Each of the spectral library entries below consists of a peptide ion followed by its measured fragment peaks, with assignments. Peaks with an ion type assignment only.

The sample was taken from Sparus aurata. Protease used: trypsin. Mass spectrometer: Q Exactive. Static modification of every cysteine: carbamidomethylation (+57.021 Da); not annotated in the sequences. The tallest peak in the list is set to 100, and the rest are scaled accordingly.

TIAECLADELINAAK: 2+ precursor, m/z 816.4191
133.043 = 11 (imm C(cam))
147.113 = 7 (y1)
173.092 = 6 (int AE-CO)
186.087 = 6 (int NA)
187.144 = 100 (a2)
201.087 = 12 (int AE)
215.139 = 38 (b2)
218.150 = 4 (y2)
245.077 = 3 (int DE)
268.166 = 4 (b3-H2O)
286.176 = 15 (b3)
289.187 = 6 (y3)
314.170 = 4 (int IAE)
316.115 = 3 (int ADE)
345.158 = 3 (int CLA)
358.161 = 6 (int DEL)
361.118 = 11 (int AEC)
386.203 = 3 (y4-NH3)
403.230 = 20 (y4)
429.198 = 7 (int LADE)
460.184 = 4 (int CLAD)
471.247 = 3 (int DELI)
516.315 = 12 (y5)
629.399 = 11 (y6)
758.440 = 15 (y7)
873.467 = 19 (y8)
944.503 = 37 (y9)
1057.590 = 16 (y10)
1217.625 = 13 (y11)
1346.669 = 5 (y12)
1417.701 = 13 (y13)
Certainty: firm

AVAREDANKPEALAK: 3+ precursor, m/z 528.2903
129.102 = 100 (y1-H2O)
130.086 = 32 (y1-NH3)
143.118 = 46 (a2)
147.113 = 39 (y1)
157.134 = 8 (int AL-CO)
159.077 = 5 (int DA-CO)
171.113 = 22 (b2)
185.129 = 6 (int AL)
187.072 = 6 (int DA)
199.108 = 7 (int PE-CO)
200.139 = 5 (y2-H2O)
201.087 = 4 (int EA)
209.092 = 4 (int PE-H2O)
218.150 = 19 (y2)
227.103 = 17 (int PE)
298.140 = 36 (int PEA)
314.687 = 20 (y6++)
331.234 = 7 (y3)
378.734 = 5 (y7++)
402.271 = 16 (y4)
411.224 = 16 (int PEAL)
462.761 = 4 (y9-NH3++)
472.215 = 4 (int ARED)
482.261 = 10 (int PEALA)
522.616 = 6 (parent-NH3+++)
531.314 = 9 (y5)
610.356 = 5 (y6-H2O)
626.818 = 4 (b12++)
628.367 = 81 (y6)
642.321 = 46 (b6)
706.878 = 7 (y13++)
713.357 = 24 (b7)
799.405 = 8 (a8)
810.377 = 5 (b8-NH3)
827.401 = 44 (b8)
955.496 = 23 (b9)
Certainty: firm

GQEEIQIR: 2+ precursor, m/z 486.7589
84.045 = 42 (imm E-H2O)
86.097 = 100 (imm L/I)
101.071 = 15 (imm Q)
102.055 = 44 (imm E)
169.060 = 31 (b2-NH3)
175.119 = 25 (y1)
186.087 = 39 (b2)
288.202 = 20 (y2)
416.262 = 40 (y3)
449.243 = 10 (y7-H2O++)
529.345 = 26 (y4)
658.388 = 14 (y5)
787.428 = 23 (y6)
Certainty: firm